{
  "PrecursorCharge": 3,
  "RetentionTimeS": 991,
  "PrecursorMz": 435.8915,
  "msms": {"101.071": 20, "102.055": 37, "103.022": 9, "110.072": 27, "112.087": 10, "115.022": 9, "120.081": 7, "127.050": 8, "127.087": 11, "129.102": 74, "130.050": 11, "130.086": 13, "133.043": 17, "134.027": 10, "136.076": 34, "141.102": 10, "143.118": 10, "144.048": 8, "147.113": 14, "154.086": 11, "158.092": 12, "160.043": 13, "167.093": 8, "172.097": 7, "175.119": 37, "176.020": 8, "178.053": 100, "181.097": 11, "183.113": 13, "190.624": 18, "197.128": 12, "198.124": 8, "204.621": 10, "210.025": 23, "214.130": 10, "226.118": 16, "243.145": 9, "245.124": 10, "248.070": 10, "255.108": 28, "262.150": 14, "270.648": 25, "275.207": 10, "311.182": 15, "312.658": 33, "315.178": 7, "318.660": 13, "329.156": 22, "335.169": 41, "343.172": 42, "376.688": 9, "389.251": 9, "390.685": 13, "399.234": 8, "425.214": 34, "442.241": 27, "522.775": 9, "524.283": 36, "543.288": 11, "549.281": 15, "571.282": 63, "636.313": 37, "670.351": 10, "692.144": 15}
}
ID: (cam)-DRIEVSC(cam)NKK, probability 0.55; alternatively D(cam)RIEVSC(cam)NKK, probability 0.10; alternatively another sequence or form, probability 0.35
Assignments, taking the likeliest candidate: y1 147.113, y2 275.207, y3 389.251, y4 549.281, y5 636.313, y5^2 318.660, b2 329.156, b3 442.241, b4 571.282, b5 670.351, y1-18 129.102, y1-17 130.086, b3-17 425.214, a4 543.288, internal RIE 399.234, imm. E 102.055, imm. R-17 112.087, imm. C(cam) 133.043

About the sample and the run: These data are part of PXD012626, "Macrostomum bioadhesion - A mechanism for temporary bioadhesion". The sample analysed here came from Macrostomum lignano. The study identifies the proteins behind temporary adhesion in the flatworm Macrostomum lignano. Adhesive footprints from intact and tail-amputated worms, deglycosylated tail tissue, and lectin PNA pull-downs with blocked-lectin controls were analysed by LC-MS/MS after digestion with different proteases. The protease used was trypsin. Run on Q Exactive, fragmented with HCD.